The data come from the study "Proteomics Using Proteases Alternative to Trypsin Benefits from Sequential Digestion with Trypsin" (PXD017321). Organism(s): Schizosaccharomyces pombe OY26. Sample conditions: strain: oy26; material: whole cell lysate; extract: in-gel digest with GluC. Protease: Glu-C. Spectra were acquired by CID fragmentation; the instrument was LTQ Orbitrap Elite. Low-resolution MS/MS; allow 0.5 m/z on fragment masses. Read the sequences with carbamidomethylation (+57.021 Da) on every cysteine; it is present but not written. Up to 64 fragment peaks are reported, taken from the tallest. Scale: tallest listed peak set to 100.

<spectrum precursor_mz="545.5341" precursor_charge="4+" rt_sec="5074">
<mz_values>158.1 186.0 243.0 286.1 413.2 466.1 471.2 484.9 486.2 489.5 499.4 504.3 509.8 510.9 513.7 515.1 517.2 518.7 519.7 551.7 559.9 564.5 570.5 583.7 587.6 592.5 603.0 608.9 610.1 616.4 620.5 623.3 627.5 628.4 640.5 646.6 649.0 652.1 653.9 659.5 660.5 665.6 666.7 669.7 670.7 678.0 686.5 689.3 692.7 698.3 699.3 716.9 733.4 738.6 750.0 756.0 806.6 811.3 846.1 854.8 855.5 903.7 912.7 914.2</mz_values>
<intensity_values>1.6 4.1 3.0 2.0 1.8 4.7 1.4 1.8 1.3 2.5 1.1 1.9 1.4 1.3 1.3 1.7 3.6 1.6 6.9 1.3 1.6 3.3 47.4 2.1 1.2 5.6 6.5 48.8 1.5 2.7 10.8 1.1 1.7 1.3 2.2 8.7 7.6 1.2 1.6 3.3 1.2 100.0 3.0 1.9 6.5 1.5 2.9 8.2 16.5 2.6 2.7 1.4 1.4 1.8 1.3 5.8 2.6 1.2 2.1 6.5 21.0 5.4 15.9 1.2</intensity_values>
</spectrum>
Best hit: NAGLDPTDVISKLYAAHHKE (prob. 99%)
Modified residues: none | Formula: C96H151N27O31 | Monoisotopic mass: 2178.1069 Da | Mass error: +0.2 ppm | Matched intensity: 71% | Bond coverage: 10 of 19 | From protein: Probable T-complex protein 1 subunit theta (cct8, P78921) | Position in protein: 455-474 | Stretches of unproven order: N1-A2, P6-T7, S11-L13, A15-E20
Annotation: 692.7 y6, 855.5 y7, 592.5 y10 2+, 649.0 y11 2+, 698.3 y12 2+, 466.1 y12 3+, 756.0 y13 2+, 570.5 y15 3+, 912.7 y16 2+, 608.9 y16 3+, 646.6 y17 3+, 665.6 y18 3+, 186.0 b2, 243.0 b3, 689.3 y19 3+ or y12-H2O 2+